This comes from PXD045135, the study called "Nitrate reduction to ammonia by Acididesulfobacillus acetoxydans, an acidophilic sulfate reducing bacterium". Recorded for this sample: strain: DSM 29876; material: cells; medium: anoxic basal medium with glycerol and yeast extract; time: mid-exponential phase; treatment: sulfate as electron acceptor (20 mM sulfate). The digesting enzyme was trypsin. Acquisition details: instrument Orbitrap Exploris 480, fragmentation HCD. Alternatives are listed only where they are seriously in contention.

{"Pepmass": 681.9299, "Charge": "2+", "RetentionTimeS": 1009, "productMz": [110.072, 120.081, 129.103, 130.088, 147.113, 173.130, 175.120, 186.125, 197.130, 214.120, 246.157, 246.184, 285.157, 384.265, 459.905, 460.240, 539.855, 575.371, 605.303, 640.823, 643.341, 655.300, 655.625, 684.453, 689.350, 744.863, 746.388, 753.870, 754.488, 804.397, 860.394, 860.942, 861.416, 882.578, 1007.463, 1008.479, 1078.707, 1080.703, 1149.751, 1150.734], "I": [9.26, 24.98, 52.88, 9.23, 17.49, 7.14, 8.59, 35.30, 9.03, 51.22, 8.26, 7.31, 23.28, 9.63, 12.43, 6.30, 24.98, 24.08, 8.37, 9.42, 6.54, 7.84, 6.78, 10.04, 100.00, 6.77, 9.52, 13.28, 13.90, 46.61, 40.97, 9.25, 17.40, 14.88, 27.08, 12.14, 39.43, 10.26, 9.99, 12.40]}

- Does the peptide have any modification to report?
  No reportable modification.

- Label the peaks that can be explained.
  147.113 (y1 +K) | 246.184 (y2 +V) | 754.488 (y7) | 882.578 (y8 +K) | 1078.707 (y10 +PV) | 539.855 (y10^2) | 1149.751 (y11 +A) | 575.371 (y11^2) | 214.120 (b2 +NV) | 285.157 (b3 +A) | 129.103 (y1-H2O) | 130.088 (y1-NH3) | 186.125 (a2)

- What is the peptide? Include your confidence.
  1. NVAPVKAPVLQVK (0.99)

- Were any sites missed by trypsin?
  1, located after K6.

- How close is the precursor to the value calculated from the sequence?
  The error is +4.2 ppm, given a calculated m/z of 681.9270.